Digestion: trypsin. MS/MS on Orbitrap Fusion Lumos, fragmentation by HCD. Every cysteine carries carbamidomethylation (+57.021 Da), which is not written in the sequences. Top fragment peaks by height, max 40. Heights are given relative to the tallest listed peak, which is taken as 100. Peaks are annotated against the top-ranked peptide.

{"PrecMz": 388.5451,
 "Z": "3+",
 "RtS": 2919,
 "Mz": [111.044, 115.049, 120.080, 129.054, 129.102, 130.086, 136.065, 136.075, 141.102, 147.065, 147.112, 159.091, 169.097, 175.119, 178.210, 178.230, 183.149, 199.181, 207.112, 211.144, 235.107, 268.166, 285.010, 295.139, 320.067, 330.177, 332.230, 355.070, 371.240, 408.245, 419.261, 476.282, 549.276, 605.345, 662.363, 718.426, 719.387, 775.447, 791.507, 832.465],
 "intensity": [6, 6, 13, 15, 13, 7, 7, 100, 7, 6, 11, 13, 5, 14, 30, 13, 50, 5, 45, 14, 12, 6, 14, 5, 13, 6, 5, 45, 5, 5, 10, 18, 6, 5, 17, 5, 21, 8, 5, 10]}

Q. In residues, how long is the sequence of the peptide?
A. 9 amino acid residues.

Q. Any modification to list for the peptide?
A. Yes. On the peptide: a diglycine remnant of ubiquitin on K8.

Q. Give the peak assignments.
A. 147.112 is y1+; 476.282 is y3+; 662.363 is y4+; 719.387 is y5+; 832.465 is y6+; 235.107 is b2+; 129.102 is y1-H2O+; 130.086 is y1-NH3+; 371.240 is y2-H2O+; 207.112 is a2+; 141.102 is AP-CO internal; 169.097 is AP internal; 183.149 is PL-CO internal; 211.144 is PL internal; 268.166 is PLG internal; 330.177 is SK(gg) internal; 136.075 is imm Y; 159.091 is imm W

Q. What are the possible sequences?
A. {"YAPLGWSK(gg)K": "99%"}